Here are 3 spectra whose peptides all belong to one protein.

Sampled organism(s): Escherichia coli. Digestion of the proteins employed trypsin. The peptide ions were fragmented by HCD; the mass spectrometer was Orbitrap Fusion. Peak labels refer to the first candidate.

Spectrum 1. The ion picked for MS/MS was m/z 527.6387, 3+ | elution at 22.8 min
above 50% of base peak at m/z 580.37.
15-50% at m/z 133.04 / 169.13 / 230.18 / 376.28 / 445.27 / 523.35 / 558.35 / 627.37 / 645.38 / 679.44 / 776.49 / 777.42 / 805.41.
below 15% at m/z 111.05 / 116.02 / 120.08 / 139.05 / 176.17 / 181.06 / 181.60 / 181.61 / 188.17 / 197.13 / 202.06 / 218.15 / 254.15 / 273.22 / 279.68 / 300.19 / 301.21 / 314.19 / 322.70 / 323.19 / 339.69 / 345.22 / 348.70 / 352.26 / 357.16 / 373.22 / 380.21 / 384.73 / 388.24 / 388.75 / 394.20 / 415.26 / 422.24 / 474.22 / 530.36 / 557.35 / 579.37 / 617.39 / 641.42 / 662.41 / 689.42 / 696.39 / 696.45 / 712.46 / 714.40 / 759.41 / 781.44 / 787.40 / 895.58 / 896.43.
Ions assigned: 580.37 is y3, 445.27 is b3, 805.41 is b6, 558.35 is b4, 376.28 is y1, 645.38 is b5, 627.37 is b5-H2O, 776.49 is y5, 777.42 is a6, 523.35 is y2, 679.44 is y4, 133.04 is immonium C(cam), 530.36 is a4, 787.40 is b6-H2O, 388.75 is y5++, 301.21 is b1, 617.39 is a5, 388.24 is b2, 662.41 is y4-NH3, 120.08 is immonium F, 273.22 is a1
Peptide candidates: {"[+229.1629]-ASGLSC[+57.0215]PVGFK[+229.1629]": "almost certain, 99%"}

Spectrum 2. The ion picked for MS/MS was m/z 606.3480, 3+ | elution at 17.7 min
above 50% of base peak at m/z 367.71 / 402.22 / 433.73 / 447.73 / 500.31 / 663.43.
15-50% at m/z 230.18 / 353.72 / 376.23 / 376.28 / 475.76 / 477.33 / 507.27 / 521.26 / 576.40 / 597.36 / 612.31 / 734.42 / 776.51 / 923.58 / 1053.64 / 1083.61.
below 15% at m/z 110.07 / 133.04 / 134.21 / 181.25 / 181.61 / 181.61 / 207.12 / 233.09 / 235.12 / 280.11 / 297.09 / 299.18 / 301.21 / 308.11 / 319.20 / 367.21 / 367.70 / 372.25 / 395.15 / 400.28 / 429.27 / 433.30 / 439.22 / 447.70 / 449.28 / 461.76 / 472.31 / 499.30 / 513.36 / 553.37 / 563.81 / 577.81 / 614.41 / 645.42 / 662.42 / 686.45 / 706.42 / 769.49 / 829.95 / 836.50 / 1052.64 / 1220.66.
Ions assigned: 500.31 is b4, 367.71 is b6++, 447.73 is b7++, 663.43 is y4, 477.33 is y2, 376.28 is y1, 776.51 is y5, 923.58 is y6, 521.26 is b8++, 576.40 is y3, 734.42 is b6, 612.31 is b10-H2O++, 1083.61 is y7, 597.36 is b5, 110.07 is immonium H, 429.27 is b3, 472.31 is a4, 207.12 is internal-PH-CO, 577.81 is b9++, 706.42 is a6, 133.04 is immonium C(cam), 301.21 is b1, 235.12 is internal-PH, 372.25 is b2, 645.42 is y4-H2O, 1220.66 is y8
Peptide candidates: {"[+229.1629]-AAGAPHC[+57.0215]FLSVTK[+229.1629]": "almost certain, 99%"}

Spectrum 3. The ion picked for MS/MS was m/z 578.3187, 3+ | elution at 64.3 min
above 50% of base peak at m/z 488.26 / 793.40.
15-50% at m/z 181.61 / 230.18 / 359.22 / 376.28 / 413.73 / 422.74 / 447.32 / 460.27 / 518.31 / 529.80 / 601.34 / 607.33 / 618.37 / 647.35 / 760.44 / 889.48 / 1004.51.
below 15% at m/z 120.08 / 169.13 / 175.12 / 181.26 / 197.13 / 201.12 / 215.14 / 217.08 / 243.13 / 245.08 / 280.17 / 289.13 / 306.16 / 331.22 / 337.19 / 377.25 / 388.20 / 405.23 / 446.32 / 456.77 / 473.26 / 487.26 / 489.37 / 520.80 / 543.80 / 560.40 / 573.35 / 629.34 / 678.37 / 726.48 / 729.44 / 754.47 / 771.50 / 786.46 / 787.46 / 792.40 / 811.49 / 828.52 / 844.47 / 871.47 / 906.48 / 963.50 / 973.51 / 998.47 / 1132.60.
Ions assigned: 647.35 is y5, 518.31 is y4, 422.74 is b5++, 1004.51 is y8, 760.44 is y6, 413.73 is b5-H2O++, 889.48 is y7, 175.12 is y1, 405.23 is y3, 487.26 is b6++, 729.44 is b4, 306.16 is y2, 871.47 is y7-H2O, 289.13 is y2-NH3, 844.47 is b5, 629.34 is y5-H2O, 973.51 is b6, 543.80 is b7++, 388.20 is y3-NH3
Peptide candidates: {"EELK[+229.1629]DELEIVMR": "almost certain, 98%"}

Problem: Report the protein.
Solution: Phospho-2-dehydro-3-deoxyheptonate aldolase, Phe-sensitive (aroG, P0AB92).

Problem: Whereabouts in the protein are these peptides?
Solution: EELKDELEIVMR (81-92), ASGLSCPVGFK (176-186), AAGAPHCFLSVTK (202-214).

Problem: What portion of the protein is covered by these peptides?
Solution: 36 of 350 residues (10%).